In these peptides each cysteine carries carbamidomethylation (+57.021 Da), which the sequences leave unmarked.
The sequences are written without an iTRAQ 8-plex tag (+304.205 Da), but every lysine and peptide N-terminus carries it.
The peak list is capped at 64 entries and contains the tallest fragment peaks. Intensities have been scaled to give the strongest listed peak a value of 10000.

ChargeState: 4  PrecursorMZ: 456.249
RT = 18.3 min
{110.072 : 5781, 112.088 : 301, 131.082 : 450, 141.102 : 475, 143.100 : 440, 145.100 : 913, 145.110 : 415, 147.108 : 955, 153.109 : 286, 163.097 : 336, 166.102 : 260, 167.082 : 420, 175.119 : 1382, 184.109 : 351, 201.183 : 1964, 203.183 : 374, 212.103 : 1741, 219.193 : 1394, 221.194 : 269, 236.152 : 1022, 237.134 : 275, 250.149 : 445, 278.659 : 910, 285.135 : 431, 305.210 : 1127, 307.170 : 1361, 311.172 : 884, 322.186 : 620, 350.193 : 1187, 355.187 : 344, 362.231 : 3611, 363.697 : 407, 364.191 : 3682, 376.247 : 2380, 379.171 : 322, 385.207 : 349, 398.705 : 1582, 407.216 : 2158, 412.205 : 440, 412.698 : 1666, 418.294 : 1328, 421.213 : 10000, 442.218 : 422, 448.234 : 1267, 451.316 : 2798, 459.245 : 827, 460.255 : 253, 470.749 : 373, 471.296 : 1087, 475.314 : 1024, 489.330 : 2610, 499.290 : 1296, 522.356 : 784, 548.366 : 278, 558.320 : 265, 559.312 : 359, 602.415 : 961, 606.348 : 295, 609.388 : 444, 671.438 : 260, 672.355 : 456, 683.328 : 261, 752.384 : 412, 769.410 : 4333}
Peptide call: GHGGNNVIPNVHFR, 99%
Elemental formula: C73[13C]7H124N27[15N]O21
Share of listed intensity explained: 59%
Bonds covered: 13 of 13
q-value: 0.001
Measured neutral mass: 1820.967 Da
Order taken from the database: none
Fragment assignments: 110.072 = Imm-H, 112.088 = Imm-R-NH3, 175.119 = y1+, 184.109 = int PN-CO, 212.103 = int PN, 237.134 = int VH, 250.149 = b2++, 278.659 = b3++, 285.135 = int HF, 305.210 = intact tag, 307.170 = b4++, 311.172 = int PNV, 322.186 = y2+, 355.187 = b5-H2O++, 362.231 = b1+, 364.191 = b5++, 385.207 = y6++, 412.205 = b6-H2O++, 412.698 = b6-NH3++, 421.213 = b6++, 442.218 = y3-NH3+, 459.245 = y3+, 470.749 = b7++, 471.296 = a2+, 499.290 = b2+, 558.320 = y4+, 672.355 = y5+, 752.384 = y6-NH3+, 769.410 = y6+

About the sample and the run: The sample comes from Prorocentrum donghaiense. Sample details: material: cells; medium: K medium in filtered seawater (30 psu); itraq mix: 19, 22, 25 and 28 °C, two biological replicates each. The peptides come from proteins digested with trypsin. Tandem mass spectra were obtained on Q Exactive by means of HCD fragmentation.